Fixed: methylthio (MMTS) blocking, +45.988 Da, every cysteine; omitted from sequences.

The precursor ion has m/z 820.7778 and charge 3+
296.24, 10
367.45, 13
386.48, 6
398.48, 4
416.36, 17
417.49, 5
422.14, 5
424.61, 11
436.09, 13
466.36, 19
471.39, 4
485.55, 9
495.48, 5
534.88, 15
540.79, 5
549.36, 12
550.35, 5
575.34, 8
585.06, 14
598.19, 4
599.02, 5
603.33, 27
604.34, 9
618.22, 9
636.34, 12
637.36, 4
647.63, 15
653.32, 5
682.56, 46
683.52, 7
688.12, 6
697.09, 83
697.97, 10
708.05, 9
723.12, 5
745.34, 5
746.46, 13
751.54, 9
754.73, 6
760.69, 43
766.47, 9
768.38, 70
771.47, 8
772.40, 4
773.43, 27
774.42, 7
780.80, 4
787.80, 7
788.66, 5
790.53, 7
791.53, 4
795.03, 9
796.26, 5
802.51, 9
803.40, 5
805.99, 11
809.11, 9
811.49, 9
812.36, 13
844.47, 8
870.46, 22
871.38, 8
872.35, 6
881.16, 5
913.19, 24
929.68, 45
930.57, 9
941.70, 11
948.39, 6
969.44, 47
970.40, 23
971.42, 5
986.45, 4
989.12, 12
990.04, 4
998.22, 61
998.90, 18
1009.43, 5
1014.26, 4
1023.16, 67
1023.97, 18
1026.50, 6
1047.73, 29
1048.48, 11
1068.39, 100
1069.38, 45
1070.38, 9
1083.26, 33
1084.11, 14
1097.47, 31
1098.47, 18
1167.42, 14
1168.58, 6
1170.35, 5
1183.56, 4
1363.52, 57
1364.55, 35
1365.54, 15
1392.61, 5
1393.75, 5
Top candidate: TGHAVHPAVVKPVVPVVHGYPHY - 0.99
Share of listed intensity explained: 73%
Species: Bemisia tabaci
Fragment assignments: 296.24 (b3), 416.36 (y3), 417.49 (y3 isotope), 466.36 (b5), 485.55 (b10(2+)), 534.88 (y9(2+)), 549.36 (b11(2+)), 603.33 (b6), 604.34 (b6 isotope), 618.22 (y5-18), 636.34 (y5), 637.36 (y5 isotope), 647.63 (b13(2+)), 682.56 (y12(2+)), 697.09 (b14(2+)), 746.46 (y13(2+)), 760.69 (b22(3+)), 768.38 (y21(3+)), 771.47 (b8), 772.40 (b8 isotope), 773.43 (y6), 774.42 (y6 isotope), 795.03 (b16(2+)), 844.47 (b17(2+)), 870.46 (b9), 871.38 (b9 isotope), 881.16 (y16(2+)), 913.19 (b18(2+)), 929.68 (y17(2+)), 941.70 (b19(2+)), 969.44 (b10), 970.40 (b10 isotope), 998.22 (y18(2+)), 1023.16 (b20(2+)), 1047.73 (y19(2+)), 1068.39 (y9), 1069.38 (y9 isotope), 1083.26 (y20(2+)), 1097.47 (b11), 1098.47 (b11 isotope), 1167.42 (y10), 1168.58 (y10 isotope), 1363.52 (y12), 1364.55 (y12 isotope)

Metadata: Species sampled: Bemisia tabaci. Conditions of this sample: material: whole adult insects; medium: cotton seedlings. Proteolysis was carried out with trypsin. The experiment used LTQ Orbitrap Velos as its mass spectrometer. Fragment masses are of low resolution, good to about 0.5 m/z.